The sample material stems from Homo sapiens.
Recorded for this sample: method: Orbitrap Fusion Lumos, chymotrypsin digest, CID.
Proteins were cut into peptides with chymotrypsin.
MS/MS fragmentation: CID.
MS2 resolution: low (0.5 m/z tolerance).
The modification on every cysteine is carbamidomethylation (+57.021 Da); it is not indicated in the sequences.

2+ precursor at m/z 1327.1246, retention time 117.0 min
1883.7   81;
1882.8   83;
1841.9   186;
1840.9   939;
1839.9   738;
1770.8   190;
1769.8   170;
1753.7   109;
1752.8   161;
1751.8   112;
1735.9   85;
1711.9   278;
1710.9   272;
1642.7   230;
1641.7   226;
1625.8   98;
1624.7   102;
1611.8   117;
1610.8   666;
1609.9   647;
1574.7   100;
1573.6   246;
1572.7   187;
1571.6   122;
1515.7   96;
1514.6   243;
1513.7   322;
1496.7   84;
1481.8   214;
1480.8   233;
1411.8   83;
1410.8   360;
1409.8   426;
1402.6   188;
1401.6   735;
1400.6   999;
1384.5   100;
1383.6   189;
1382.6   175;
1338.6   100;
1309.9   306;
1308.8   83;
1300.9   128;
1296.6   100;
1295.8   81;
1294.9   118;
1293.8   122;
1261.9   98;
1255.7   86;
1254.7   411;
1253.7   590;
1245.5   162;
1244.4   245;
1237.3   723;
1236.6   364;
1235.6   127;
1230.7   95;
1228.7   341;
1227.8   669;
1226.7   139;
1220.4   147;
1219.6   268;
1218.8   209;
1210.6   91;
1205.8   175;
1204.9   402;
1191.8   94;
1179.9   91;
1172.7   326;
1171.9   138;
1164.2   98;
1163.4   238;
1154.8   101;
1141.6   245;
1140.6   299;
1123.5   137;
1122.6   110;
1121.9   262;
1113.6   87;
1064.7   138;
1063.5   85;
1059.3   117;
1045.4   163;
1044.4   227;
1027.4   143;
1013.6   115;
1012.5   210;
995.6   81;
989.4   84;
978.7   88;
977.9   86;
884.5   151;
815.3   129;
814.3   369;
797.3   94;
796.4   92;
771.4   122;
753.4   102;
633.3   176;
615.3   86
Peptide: ISALEEQLQQIRAETECQNTEY, probability 99%
Elemental formula: C110H177N31O43S; Precursor error: +0.3 ppm; Bond coverage: 10 of 21; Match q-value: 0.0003; Neutral mass: 2652.235 Da; Cleavage: one end was not made by the enzyme
Ions assigned:
615.3 → a_6
753.4 → b_7-H2O
771.4 → b_7
814.3 → y_6
815.3 → y_6 13C
884.5 → b_8
995.6 → b_9-NH3
1012.5 → b_9
1013.6 → b_9 13C
1044.4 → y_8
1045.4 → y_8 13C
1122.6 → b_10-H2O
1123.5 → b_10-NH3
1140.6 → b_10
1141.6 → b_10 13C
1235.6 → b_11-H2O
1236.6 → b_21(2+) or b_11-NH3
1244.4 → y_10
1245.5 → y_10 13C
1253.7 → b_11
1254.7 → b_11 13C
1382.6 → y_11-H2O
1400.6 → y_11
1401.6 → y_11 13C
1409.8 → b_12
1410.8 → b_12 13C
1480.8 → b_13
1481.8 → b_13 13C
1496.7 → y_12-NH3
1513.7 → y_12
1514.6 → y_12 13C
1609.9 → b_14
1610.8 → b_14 13C
1624.7 → y_13-NH3
1625.8 → y_13-NH3 13C
1641.7 → y_13
1642.7 → y_13 13C
1710.9 → b_15
1711.9 → b_15 13C
1769.8 → y_14
1770.8 → y_14 13C
1839.9 → b_16
1840.9 → b_16 13C
1882.8 → y_15
1883.7 → y_15 13C